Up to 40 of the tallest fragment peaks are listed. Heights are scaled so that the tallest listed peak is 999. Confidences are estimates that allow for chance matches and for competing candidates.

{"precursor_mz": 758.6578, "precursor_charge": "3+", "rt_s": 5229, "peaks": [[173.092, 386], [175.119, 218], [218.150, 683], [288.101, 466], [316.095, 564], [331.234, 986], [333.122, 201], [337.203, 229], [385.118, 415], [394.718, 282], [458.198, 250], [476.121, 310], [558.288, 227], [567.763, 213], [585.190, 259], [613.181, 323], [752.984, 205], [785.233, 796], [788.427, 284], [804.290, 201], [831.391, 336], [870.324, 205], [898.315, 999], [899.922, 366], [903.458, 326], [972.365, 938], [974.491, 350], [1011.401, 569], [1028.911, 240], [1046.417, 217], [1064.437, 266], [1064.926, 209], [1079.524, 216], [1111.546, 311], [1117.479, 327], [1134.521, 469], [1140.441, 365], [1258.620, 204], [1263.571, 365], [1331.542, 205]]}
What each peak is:
  218.150 y2
  288.101 a2
  316.095 b2
  331.234 y3
  337.203 y6^2
  394.718 y7^2
  458.198 int ADDR
  476.121 b3
  567.763 y10^2
  585.190 a4
  613.181 b4
  752.984 parent-NH3^3
  785.233 b6
  788.427 y7
  831.391 y15^2
  870.324 b14-H2O^2
  898.315 b7
  899.922 y16^2
  903.458 y8
  972.365 b16^2
  974.491 y9
  1011.401 b8
  1028.911 b17^2
  1064.437 b18^2
  1117.479 y10-NH3
  1134.521 y10
  1140.441 b9
  1263.571 y11
Candidate: [+26.0157]-EC[+57.0215]C[+57.0215]HGDLLEC[+57.0215]ADDRADLAK [90%]
Calculated mass: 2272.9511 Da; Precursor mass error: +0.2 ppm; Backbone bonds with an ion: 14 of 18; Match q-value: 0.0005; Observed mass: 2272.952 Da; Order not fixed by the main ion series: E1-C2, G5-D6, R14-D16

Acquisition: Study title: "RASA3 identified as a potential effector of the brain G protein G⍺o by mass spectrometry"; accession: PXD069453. Sample organism: Mus musculus. Sample details: material: whole brain lysate immunoprecipitate; treatment: anti-Gαo IP, GDP; dose: 100 µM nucleotide; extract: gel plug in-gel tryptic digest. Proteins were cut into peptides with trypsin. The instrument was Q Exactive Plus, and the fragmentation method was HCD.